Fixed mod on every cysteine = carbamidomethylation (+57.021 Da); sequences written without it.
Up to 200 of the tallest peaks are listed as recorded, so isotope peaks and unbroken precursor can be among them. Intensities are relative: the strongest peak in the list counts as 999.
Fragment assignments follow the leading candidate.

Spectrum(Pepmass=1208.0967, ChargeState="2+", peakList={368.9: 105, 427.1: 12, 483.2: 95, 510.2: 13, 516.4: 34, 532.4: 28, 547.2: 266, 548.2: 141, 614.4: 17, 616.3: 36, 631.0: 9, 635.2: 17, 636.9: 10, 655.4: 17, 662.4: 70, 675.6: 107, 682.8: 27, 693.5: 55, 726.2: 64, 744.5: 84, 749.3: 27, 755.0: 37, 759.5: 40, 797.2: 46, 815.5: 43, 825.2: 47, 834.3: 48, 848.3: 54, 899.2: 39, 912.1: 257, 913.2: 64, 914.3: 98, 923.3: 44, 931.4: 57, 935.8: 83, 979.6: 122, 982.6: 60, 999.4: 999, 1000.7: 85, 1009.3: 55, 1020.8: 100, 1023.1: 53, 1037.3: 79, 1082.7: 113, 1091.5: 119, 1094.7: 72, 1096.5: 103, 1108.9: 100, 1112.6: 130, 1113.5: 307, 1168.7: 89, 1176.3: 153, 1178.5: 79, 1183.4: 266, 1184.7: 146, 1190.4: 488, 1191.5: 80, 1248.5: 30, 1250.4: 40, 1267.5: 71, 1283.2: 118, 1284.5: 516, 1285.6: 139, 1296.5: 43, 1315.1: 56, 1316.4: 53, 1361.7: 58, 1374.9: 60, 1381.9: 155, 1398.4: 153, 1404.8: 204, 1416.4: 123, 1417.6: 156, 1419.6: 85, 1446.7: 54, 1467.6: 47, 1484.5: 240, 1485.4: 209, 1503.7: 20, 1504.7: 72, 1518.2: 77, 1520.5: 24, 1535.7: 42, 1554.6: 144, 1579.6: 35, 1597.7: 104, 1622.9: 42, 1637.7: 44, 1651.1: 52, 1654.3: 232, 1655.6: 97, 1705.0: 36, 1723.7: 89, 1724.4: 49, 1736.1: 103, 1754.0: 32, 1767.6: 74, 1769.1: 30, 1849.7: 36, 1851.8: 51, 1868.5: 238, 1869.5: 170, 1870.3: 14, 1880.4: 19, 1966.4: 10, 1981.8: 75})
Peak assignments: 547.2 (y4) | 662.4 (y5) | 825.2 (y6) | 912.1 (y7) | 999.4 (y8) | 1112.6 (y9) | 1183.4 (y10) | 1284.5 (y11) | 1484.5 (y13) | 1597.7 (y14) | 1020.8 (y19++) | 931.4 (b9) | 1416.4 (b14) | 1503.7 (b15) | 1267.5 (y11-NH3) | 1467.6 (y13-NH3) | 1579.6 (y14-H2O) | 1637.7 (y15-NH3) | 914.3 (b9-NH3) | 1113.5 (b11-H2O) | 1851.8 (b18-NH3) | 1485.4 (y13 isotope)
Peptide candidates: {"FLDSNALGLTVTALSSYDPQM[Oxidation]R": "secure"}
Chemical formula: C105H167N27O36S
Matched intensity: 38%
Organism: Homo sapiens
Measured neutral mass: 2414.179 Da
Order taken from the database: F1-D3, S4-G8, T10-V11, P19-R22

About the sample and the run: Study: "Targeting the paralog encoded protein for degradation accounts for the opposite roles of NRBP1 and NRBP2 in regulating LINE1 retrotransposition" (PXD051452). The biological material was derived from Homo sapiens. The study asks how the paralogous pseudokinases NRBP1 and NRBP2 regulate LINE1 retrotransposition. Endogenous NRBP1/2 was immunoprecipitated from MCF-7 cells with an antibody recognising both proteins and compared with a normal rabbit IgG control, in three replicates, to define the interactome. Conditions of this sample: strain: MCF-7; material: cells; extract: immunoprecipitate, in-gel trypsin digest. Proteins were digested with trypsin. Low-resolution MS/MS; allow 0.5 m/z on fragment masses.